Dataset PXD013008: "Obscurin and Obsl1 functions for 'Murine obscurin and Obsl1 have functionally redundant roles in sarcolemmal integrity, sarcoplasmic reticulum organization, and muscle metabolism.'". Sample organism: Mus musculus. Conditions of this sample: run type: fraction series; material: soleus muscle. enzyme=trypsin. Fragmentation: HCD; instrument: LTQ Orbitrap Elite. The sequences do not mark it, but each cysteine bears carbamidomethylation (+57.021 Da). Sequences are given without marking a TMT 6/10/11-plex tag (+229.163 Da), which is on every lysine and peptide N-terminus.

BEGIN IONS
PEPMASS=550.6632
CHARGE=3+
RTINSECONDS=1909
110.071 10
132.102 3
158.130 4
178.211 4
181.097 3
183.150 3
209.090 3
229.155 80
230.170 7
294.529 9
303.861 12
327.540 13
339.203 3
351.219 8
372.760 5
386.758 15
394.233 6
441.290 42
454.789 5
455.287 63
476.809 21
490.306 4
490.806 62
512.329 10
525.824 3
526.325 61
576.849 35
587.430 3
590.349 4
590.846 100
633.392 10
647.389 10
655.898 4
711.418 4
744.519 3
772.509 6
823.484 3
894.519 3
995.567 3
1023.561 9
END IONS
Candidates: {"KGQHAAEIQPL": "99%"}
PTMs: only the fixed ones
Mass error: +0.7 ppm
Matched intensity: 66%
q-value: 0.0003
Protein match: Myoglobin (Mb, P04247)
Protein positions: 80-90
Organism: Mus musculus
Order taken from the database: G2-Q3
Fragment matches: 132.102 y1+; 229.155 y2+; 587.430 b1+; 772.509 b3+; 386.758 b3++; 455.287 b4++; 490.806 b5++; 526.325 b6++; 590.846 b7++; 647.389 b8++; 711.418 b9++; 339.203 y3-H2O+; 744.519 a3+; 110.071 immonium H; 230.170 tag ion